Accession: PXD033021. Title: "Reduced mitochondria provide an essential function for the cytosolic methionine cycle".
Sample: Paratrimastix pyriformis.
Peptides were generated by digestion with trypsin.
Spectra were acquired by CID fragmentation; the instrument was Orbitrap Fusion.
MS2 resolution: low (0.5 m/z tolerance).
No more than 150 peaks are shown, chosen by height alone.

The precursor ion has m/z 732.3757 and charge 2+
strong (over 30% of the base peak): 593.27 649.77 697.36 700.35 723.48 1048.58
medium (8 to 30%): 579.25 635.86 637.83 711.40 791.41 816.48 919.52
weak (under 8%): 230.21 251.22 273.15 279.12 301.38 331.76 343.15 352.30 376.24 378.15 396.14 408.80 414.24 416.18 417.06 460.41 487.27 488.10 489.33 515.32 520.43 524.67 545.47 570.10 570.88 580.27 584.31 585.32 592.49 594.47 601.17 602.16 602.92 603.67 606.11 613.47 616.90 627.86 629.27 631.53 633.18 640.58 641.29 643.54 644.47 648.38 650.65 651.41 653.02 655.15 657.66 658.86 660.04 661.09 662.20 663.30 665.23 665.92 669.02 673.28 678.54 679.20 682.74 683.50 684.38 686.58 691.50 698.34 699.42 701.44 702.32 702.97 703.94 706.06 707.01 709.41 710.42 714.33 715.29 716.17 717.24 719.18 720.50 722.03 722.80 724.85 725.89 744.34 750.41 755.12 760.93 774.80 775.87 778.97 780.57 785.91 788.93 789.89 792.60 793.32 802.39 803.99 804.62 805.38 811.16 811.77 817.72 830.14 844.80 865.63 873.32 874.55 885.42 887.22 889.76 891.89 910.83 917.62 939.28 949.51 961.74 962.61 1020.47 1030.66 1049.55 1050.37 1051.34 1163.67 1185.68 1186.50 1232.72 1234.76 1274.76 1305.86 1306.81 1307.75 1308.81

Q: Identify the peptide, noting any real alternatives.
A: (+229.16)-ALTFEQEHLM(+15.99), near certain

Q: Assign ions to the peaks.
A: 279.12 y2, 301.38 b1, 414.24 b2, 416.18 y3, 417.06 y3 13C, 515.32 b3, 593.27 b8(2+), 649.77 b9(2+), 673.28 y5, 723.48 precursor-H2O(2+), 791.41 b5, 792.60 b5 13C, 802.39 y6, 919.52 b6, 949.51 y7, 1048.58 b7, 1049.55 b7 13C, 1050.37 y8, 1051.34 y8 13C, 1163.67 y9, 1185.68 b8, 1186.50 b8 13C

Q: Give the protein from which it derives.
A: Ribosomal protein L35 (PAPYR_811, A0ABQ8UV86), residues 94 to 103.